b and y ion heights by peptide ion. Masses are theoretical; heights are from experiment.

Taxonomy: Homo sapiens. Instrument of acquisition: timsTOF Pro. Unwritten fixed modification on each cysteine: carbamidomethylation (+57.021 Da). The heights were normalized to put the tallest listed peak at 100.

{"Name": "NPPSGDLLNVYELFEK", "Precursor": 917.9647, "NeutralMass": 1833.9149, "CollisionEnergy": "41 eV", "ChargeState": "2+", "peak_list": {"1623.826": [40, "y14"], "1439.742": [25, "y12"], "1412.706": [58, "b13"], "1299.622": [29, "b12"], "1267.693": [12, "y10"], "1154.609": [32, "y9"], "1041.525": [59, "y8"], "927.482": [82, "y7"], "828.414": [52, "y6"], "794.404": [47, "b8"], "665.350": [80, "y5"], "568.236": [79, "b6"], "536.308": [65, "y4"], "453.209": [80, "b5"], "423.224": [69, "y3"], "309.156": [96, "b3"], "276.155": [86, "y2"], "212.103": [100, "b2"]}}

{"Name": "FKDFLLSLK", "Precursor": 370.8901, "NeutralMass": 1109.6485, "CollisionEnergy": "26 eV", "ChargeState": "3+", "peak_list": {"835.492": [30, "y7"], "651.350": [12, "b5"], "573.397": [29, "y5"], "538.266": [26, "b4"], "460.313": [91, "y4"], "391.198": [84, "b3"], "347.229": [56, "y3"], "276.171": [74, "b2"], "260.197": [100, "y2"]}}

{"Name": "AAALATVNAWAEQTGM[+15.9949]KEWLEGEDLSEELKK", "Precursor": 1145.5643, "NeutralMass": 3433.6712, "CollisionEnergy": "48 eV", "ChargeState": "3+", "peak_list": {"1646.806": [29, "y29²⁺"], "1554.745": [24, "y27²⁺"], "1519.227": [20, "y26²⁺"], "1468.703": [30, "y25²⁺"], "1419.169": [78, "y24²⁺"], "1389.711": [23, "y12"], "1362.147": [29, "y23²⁺"], "1326.629": [36, "y22²⁺"], "1295.100": [18, "b24²⁺"], "1276.627": [25, "y11"], "1237.586": [35, "b23²⁺"], "1233.589": [33, "y21²⁺"], "1198.070": [22, "y20²⁺"], "1169.595": [12, "b12"], "1147.584": [13, "y10"], "1144.554": [21, "b21²⁺"], "1133.549": [22, "y19²⁺"], "1090.563": [13, "y9"], "1069.520": [40, "y18²⁺"], "1040.552": [19, "b11"], "1023.491": [17, "b19²⁺"], "1018.996": [27, "y17²⁺"], "990.485": [34, "y16²⁺"], "969.515": [20, "b10"], "961.520": [28, "y8"], "930.451": [28, "b18²⁺"], "916.967": [40, "y15²⁺"], "846.493": [24, "y7"], "788.399": [43, "y13²⁺"], "783.436": [59, "b9"], "733.409": [23, "y6"], "712.399": [24, "b8"], "695.359": [25, "y12²⁺"], "646.377": [26, "y5"], "638.817": [29, "y11²⁺"], "598.356": [100, "b7"], "574.296": [33, "y10²⁺"], "545.785": [37, "y9²⁺"], "517.334": [6, "y4"], "499.287": [40, "b6"], "481.264": [46, "y8²⁺"], "398.240": [75, "b5"], "388.292": [46, "y3"], "327.203": [60, "b4"], "275.208": [5, "y2"], "214.119": [75, "b3"]}}

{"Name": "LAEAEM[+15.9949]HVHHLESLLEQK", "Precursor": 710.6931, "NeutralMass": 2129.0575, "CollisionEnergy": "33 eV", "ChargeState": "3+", "peak_list": {"1233.659": [8, "y10"], "1034.472": [26, "b9"], "1008.994": [48, "y17²⁺"], "992.483": [21, "b17²⁺"], "973.475": [96, "y16²⁺"], "959.541": [34, "y8"], "908.954": [62, "y15²⁺"], "897.413": [19, "b8"], "873.436": [18, "y14²⁺"], "846.457": [37, "y7"], "808.914": [20, "y13²⁺"], "807.391": [100, "b14²⁺"], "798.345": [38, "b7"], "750.849": [35, "b13²⁺"], "735.397": [52, "y12²⁺"], "717.414": [39, "y6"], "707.333": [42, "b12²⁺"], "666.867": [34, "y11²⁺"], "661.286": [7, "b6"], "642.811": [40, "b11²⁺"], "630.382": [36, "y5"], "617.333": [15, "y10²⁺"], "586.269": [57, "b10²⁺"], "548.803": [46, "y9²⁺"], "517.298": [48, "y4"], "514.251": [27, "b5"], "404.214": [29, "y3"], "385.208": [16, "b4"], "314.171": [66, "b3"], "275.171": [42, "y2"]}}

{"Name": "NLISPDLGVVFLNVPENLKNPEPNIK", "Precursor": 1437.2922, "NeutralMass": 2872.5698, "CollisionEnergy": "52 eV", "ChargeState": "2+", "peak_list": {"1392.748": [51, "y12"], "1155.641": [28, "b11"], "1008.572": [66, "b10"], "939.526": [51, "y8"], "909.504": [53, "b9"], "811.431": [45, "y7"], "753.414": [75, "b7"], "697.388": [51, "y6"], "471.293": [100, "y4"]}}

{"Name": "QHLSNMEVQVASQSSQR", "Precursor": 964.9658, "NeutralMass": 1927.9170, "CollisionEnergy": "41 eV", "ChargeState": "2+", "peak_list": {"1663.807": [24, "y15"], "1550.723": [28, "y14"], "1349.648": [33, "y12"], "1218.607": [44, "y11"], "1166.562": [36, "b10"], "1089.565": [33, "y10"], "990.496": [25, "y9"], "939.435": [27, "b8"], "862.438": [51, "y8"], "840.367": [39, "b7"], "763.369": [49, "y7"], "711.324": [69, "b6"], "692.332": [66, "y6"], "605.300": [57, "y5"], "477.242": [60, "y4"], "466.241": [26, "b4"], "379.209": [100, "b3"], "266.125": [33, "b2"]}}

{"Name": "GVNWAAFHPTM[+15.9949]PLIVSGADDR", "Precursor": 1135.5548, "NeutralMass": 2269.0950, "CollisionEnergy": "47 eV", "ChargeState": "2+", "peak_list": {"1524.748": [49, "y14"], "1387.689": [29, "y13"], "1290.636": [16, "y12"], "1228.557": [58, "b11"], "1081.521": [30, "b10"], "1042.553": [14, "y10"], "883.421": [97, "b8"], "832.416": [32, "y8"], "746.362": [13, "b7"], "719.332": [84, "y7"], "620.263": [64, "y6"], "599.294": [56, "b6"], "533.231": [62, "y5"], "528.257": [38, "b5"], "457.219": [94, "b4"], "290.146": [88, "y2"], "271.140": [100, "b3"]}}

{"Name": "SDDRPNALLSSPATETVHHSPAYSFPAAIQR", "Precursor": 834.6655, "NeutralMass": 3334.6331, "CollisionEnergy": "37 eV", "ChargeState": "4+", "peak_list": {"1444.733": [11, "y13"], "1341.133": [17, "b25²⁺"], "1324.649": [7, "b13"], "1307.674": [7, "y12"], "1290.664": [14, "y24²⁺"], "1267.599": [13, "b24²⁺"], "1234.122": [11, "y23²⁺"], "1224.083": [15, "b23²⁺"], "1220.642": [11, "y11"], "1177.580": [15, "y22²⁺"], "1156.559": [28, "b11"], "1142.551": [21, "b22²⁺"], "1134.064": [18, "y21²⁺"], "1123.589": [10, "y10"], "1090.548": [17, "y20²⁺"], "1069.527": [14, "b10"], "1058.506": [12, "b20²⁺"], "1052.552": [16, "y9"], "1042.021": [11, "y19²⁺"], "1014.990": [15, "b19²⁺"], "1006.503": [9, "y18²⁺"], "982.495": [16, "b9"], "955.979": [13, "y17²⁺"], "946.461": [13, "b18²⁺"], "891.458": [12, "y16²⁺"], "889.489": [11, "y8"], "869.411": [22, "b8"], "828.397": [13, "b16²⁺"], "802.457": [14, "y7"], "791.400": [11, "y14²⁺"], "756.327": [34, "b7"], "722.870": [15, "y13²⁺"], "713.352": [14, "b14²⁺"], "685.290": [12, "b6"], "655.389": [100, "y6"], "627.310": [13, "b12²⁺"], "610.825": [27, "y11²⁺"], "578.783": [20, "b11²⁺"], "558.336": [47, "y5"], "535.267": [19, "b10²⁺"], "491.751": [25, "b9²⁺"], "487.299": [21, "y4"], "474.194": [18, "b4"], "445.248": [22, "y8²⁺"], "435.209": [19, "b8²⁺"], "416.262": [5, "y3"], "378.667": [13, "b7²⁺"], "328.198": [36, "y6²⁺"]}}

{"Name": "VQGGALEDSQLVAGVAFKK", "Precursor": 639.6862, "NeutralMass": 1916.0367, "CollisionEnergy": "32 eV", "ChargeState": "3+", "peak_list": {"1391.753": [28, "y13"], "1262.710": [40, "y12"], "1147.683": [26, "y11"], "1098.543": [24, "b11"], "1060.651": [26, "y10"], "985.458": [26, "b10"], "932.593": [38, "y9"], "909.491": [40, "y18²⁺"], "857.400": [28, "b9"], "845.462": [62, "y17²⁺"], "819.509": [12, "y8"], "770.368": [73, "b8"], "752.922": [100, "y14²⁺"], "720.440": [84, "y7"], "696.380": [94, "y13²⁺"], "649.403": [92, "y6"], "631.859": [42, "y12²⁺"], "592.382": [45, "y5"], "526.298": [26, "b6"], "493.313": [60, "y4"], "422.276": [41, "y3"], "413.214": [82, "b5"], "342.177": [26, "b4"], "285.156": [53, "b3"], "275.208": [67, "y2"], "228.134": [49, "b2"]}}

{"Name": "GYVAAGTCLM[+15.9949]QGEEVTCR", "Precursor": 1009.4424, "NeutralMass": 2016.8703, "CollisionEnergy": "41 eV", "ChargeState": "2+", "peak_list": {"1683.735": [29, "b16"], "1582.688": [15, "b15"], "1499.629": [14, "y12"], "1483.619": [33, "b14"], "1398.581": [27, "y11"], "1238.550": [7, "y10"], "1168.513": [15, "b11"], "1125.466": [29, "y9"], "1040.454": [42, "b10"], "978.431": [18, "y8"], "893.419": [44, "b9"], "850.372": [89, "y7"], "793.351": [7, "y6"], "780.335": [64, "b8"], "664.308": [50, "y5"], "620.304": [59, "b7"], "535.266": [100, "y4"], "519.256": [22, "b6"], "462.235": [60, "b5"], "436.197": [64, "y3"], "391.198": [46, "b4"], "335.150": [67, "y2"], "320.160": [35, "b3"], "221.092": [56, "b2"]}}

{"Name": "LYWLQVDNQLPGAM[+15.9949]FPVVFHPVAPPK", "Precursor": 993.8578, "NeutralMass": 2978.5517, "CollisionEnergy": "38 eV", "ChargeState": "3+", "peak_list": {"1273.658": [35, "b10"], "1259.170": [49, "y23²⁺"], "1202.628": [53, "y22²⁺"], "1160.573": [47, "b9"], "1138.599": [43, "y21²⁺"], "1089.064": [47, "y20²⁺"], "1032.515": [43, "b8"], "991.572": [50, "y9"], "910.500": [41, "y17²⁺"], "892.504": [19, "y8"], "853.958": [74, "y16²⁺"], "803.445": [47, "b6"], "745.436": [34, "y7"], "704.377": [59, "b5"], "667.885": [25, "y12²⁺"], "608.377": [22, "y6"], "594.350": [20, "y11²⁺"], "576.318": [39, "b4"], "511.324": [32, "y5"], "463.234": [50, "b3"], "412.255": [100, "y4"], "341.218": [43, "y3"], "277.155": [60, "b2"]}}

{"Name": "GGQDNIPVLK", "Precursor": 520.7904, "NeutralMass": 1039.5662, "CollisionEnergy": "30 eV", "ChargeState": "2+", "peak_list": {"798.472": [31, "y7"], "781.384": [7, "b8"], "683.445": [24, "y6"], "585.263": [8, "b6"], "569.402": [14, "y5"], "456.318": [100, "y4"], "359.265": [21, "y3"], "358.136": [21, "b4"], "260.197": [26, "y2"], "243.109": [13, "b3"]}}

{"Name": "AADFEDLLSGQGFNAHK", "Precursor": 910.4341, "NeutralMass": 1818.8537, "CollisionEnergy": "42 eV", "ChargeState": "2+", "peak_list": {"1677.787": [21, "y15"], "1415.691": [10, "y13"], "1286.649": [5, "y12"], "1204.548": [19, "b12"], "1171.622": [29, "y11"], "1058.538": [43, "y10"], "1019.468": [24, "b10"], "962.447": [11, "b9"], "945.454": [100, "y9"], "875.415": [68, "b8"], "858.422": [31, "y8"], "801.400": [12, "y7"], "762.330": [67, "b7"], "673.342": [33, "y6"], "649.246": [44, "b6"], "616.320": [5, "y5"], "534.219": [36, "b5"], "469.252": [42, "y4"], "405.177": [37, "b4"], "355.209": [16, "y3"], "284.172": [34, "y2"], "258.108": [64, "b3"]}}